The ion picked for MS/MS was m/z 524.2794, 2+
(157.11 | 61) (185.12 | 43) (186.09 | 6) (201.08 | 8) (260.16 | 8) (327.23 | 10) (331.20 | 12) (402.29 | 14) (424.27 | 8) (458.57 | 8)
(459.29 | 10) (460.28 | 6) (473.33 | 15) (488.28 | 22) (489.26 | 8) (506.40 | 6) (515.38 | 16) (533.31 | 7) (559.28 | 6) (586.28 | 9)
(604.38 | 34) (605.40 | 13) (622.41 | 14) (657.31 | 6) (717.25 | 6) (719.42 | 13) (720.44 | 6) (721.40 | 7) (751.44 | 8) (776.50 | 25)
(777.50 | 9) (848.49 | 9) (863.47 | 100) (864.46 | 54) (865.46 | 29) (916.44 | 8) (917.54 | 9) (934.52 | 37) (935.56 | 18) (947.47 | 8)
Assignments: 260.16 is y2 +IK; 331.20 is y3 +A; 402.29 is y4 +A; 473.33 is y5 +A; 604.38 is y6 +M; 719.42 is y7 +D; 776.50 is y8 +G; 863.47 is y9 +S; 934.52 is y10 +A; 185.12 is b2 +LA; 717.25 is b8; 916.44 is y10-H2O; 917.54 is y10-NH3; 157.11 is a2; 515.38 is parent-H2O 2+; 605.40 is y6 13C; 720.44 is y7 13C; 777.50 is y8 13C; 864.46 is y9 13C; 935.56 is y10 13C
Interpretation: LASGDMAAAIK - confident, 99%
Chemical formula: C44H78N12O15S; Intensity explained: 72%

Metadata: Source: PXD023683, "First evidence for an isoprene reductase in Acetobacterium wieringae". The sample: organism: enrichment culture (Acetobacterium wieringae and Comamonas sp.); material: cells; medium: H2/bicarbonate minimal medium; treatment: no isoprene; time: 10 days. The sample was digested using trypsin. Run on Orbitrap Fusion Lumos, fragmented with HCD. Fragment tolerance: 0.5 m/z.